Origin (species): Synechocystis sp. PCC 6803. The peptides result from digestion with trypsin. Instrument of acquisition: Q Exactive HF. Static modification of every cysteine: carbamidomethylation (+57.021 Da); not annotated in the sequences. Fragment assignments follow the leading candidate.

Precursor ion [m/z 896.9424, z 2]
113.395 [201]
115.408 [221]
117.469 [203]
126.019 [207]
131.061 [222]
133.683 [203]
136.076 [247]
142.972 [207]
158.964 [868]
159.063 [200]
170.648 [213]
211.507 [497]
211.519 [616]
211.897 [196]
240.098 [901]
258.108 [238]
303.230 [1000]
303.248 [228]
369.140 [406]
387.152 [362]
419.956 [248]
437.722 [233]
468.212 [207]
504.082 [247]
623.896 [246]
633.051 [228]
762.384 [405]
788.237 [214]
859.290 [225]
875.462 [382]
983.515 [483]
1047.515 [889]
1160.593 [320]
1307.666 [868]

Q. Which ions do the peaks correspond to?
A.
y6	762.384
y7	875.462
y9	1047.515
y10	1160.593
y11	1307.666
b2	258.108
b3	387.152
y9-CH4SO	983.515
b2-H2O	240.098
b3-H2O	369.140
b4-H2O	468.212

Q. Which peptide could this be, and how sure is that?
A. {"EQEVFIGDLPLM[Oxidation]TER": 0.99}

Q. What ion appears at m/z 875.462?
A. The signal at m/z 875.462 corresponds to y7, namely the last 7 residues (LPLMTER), charge 1+.

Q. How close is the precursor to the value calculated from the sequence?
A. From the calculated m/z, 896.9429, an error of -0.6 ppm follows.